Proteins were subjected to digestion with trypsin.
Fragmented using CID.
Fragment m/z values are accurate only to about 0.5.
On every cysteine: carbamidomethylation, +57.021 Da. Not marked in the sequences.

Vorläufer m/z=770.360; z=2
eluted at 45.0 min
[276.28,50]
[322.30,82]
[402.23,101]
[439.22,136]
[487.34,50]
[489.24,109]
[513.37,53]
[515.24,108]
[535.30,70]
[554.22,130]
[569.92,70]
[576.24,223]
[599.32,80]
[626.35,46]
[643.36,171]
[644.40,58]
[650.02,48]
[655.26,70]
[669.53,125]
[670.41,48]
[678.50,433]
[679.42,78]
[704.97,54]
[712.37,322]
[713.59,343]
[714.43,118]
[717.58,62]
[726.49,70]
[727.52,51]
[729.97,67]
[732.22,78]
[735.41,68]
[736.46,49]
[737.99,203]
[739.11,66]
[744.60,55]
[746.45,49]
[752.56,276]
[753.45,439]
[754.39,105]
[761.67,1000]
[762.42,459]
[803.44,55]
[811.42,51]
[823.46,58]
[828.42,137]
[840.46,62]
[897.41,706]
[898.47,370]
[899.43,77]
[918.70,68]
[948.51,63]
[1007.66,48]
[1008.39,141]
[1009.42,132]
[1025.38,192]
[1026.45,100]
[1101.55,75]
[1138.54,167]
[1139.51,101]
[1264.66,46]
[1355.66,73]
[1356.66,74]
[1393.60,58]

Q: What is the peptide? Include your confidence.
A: IAGCLQGQGTDYEK, probability 99%

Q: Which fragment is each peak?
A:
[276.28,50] [y2]
[322.30,82] [unassigned]
[402.23,101] [b4]
[439.22,136] [y3]
[487.34,50] [a5]
[489.24,109] [unassigned]
[513.37,53] [y9++]
[515.24,108] [b5]
[535.30,70] [unassigned]
[554.22,130] [y4]
[569.92,70] [y10++]
[576.24,223] [unassigned]
[599.32,80] [unassigned]
[626.35,46] [b6-NH3]
[643.36,171] [b6]
[644.40,58] [b6 isotope]
[650.02,48] [y11++]
[655.26,70] [y5]
[669.53,125] [y12-H2O++]
[670.41,48] [unassigned]
[678.50,433] [y12++]
[679.42,78] [unassigned]
[704.97,54] [unassigned]
[712.37,322] [y6]
[713.59,343] [y13++]
[714.43,118] [unassigned]
[717.58,62] [unassigned]
[726.49,70] [unassigned]
[727.52,51] [unassigned]
[729.97,67] [unassigned]
[732.22,78] [unassigned]
[735.41,68] [unassigned]
[736.46,49] [unassigned]
[737.99,203] [unassigned]
[739.11,66] [unassigned]
[744.60,55] [unassigned]
[746.45,49] [unassigned]
[752.56,276] [unassigned]
[753.45,439] [unassigned]
[754.39,105] [unassigned]
[761.67,1000] [precursor-H2O++]
[762.42,459] [unassigned]
[803.44,55] [unassigned]
[811.42,51] [b8-NH3]
[823.46,58] [unassigned]
[828.42,137] [b8]
[840.46,62] [y7]
[897.41,706] [y8]
[898.47,370] [y8 isotope]
[899.43,77] [unassigned]
[918.70,68] [unassigned]
[948.51,63] [unassigned]
[1007.66,48] [unassigned]
[1008.39,141] [y9-NH3]
[1009.42,132] [unassigned]
[1025.38,192] [y9]
[1026.45,100] [y9 isotope]
[1101.55,75] [b11]
[1138.54,167] [y10]
[1139.51,101] [y10 isotope]
[1264.66,46] [b12]
[1355.66,73] [y12]
[1356.66,74] [y12 isotope]
[1393.60,58] [b13]

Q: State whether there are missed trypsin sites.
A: No missed sites.

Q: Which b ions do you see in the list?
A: b4, b5, b6, b8, b11, b12 and b13.

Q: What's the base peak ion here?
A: Ion: precursor-H2O++. m/z: 761.67. Corresponds to the whole peptide after loss of water.

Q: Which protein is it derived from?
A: Rho GTPase-activating protein 17 (CGI_10027308, K1RNK8), residues 42 to 55 (not unique: other genes encoding it, 6).